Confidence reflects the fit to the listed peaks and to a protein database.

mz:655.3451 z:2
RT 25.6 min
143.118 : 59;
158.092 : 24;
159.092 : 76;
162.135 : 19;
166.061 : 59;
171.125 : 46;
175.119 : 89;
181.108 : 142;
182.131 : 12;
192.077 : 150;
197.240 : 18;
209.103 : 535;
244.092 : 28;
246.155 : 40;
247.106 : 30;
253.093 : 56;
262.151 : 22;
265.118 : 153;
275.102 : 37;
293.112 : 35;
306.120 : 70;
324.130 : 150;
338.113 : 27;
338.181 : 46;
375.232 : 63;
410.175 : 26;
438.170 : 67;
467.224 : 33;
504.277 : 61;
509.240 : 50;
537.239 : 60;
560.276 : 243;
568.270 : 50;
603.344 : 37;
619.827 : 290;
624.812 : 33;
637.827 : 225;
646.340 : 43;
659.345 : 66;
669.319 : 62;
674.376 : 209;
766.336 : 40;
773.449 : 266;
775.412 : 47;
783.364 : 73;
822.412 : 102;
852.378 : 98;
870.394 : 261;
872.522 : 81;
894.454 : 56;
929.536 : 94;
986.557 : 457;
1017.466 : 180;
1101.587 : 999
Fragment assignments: 175.119 = y1 +R | 262.151 = y2 +S | 375.232 = y3 +L | 504.277 = y4 +E | 603.344 = y5 +V | 674.376 = y6 +A | 773.449 = y7 +V | 872.522 = y8 +V | 929.536 = y9 +G | 986.557 = y10 +G | 1101.587 = y11 +D | 619.827 = y12++ +H | 209.103 = b2 +AH | 324.130 = b3 +D | 438.170 = b5 +GG | 537.239 = b6 +V | 158.092 = y1-NH3 | 306.120 = b3-H2O | 181.108 = a2 | 646.340 = precursor-H2O++ | 253.093 = int(HD)
Peptide: AHDGGVVAVELSR
Chance of being right: 0.99
Modifications: none
Elemental formula: C55H92N18O19
Monoisotopic mass: 1308.6786 Da
Precursor error: -2.3 ppm
Share of listed intensity explained: 61%
Bonds covered: 12 of 12
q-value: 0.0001
Precursor neutral mass: 1308.676 Da
Likely co-fragmented peptide: NAHSATTWSGQYVGGAEAR/3 at m/z 654.97, with 246.155 = y2 | 410.175 = b4 | 560.276 = y6 | 659.345 = y7 | 822.412 = y8

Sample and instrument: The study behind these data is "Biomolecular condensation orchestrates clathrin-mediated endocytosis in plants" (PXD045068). Material from Arabidopsis thaliana was analysed. Recorded for this sample: strain: PSB-D; material: cell suspension culture. Proteins were proteolysed with trypsin. The instrument used was Q Exactive.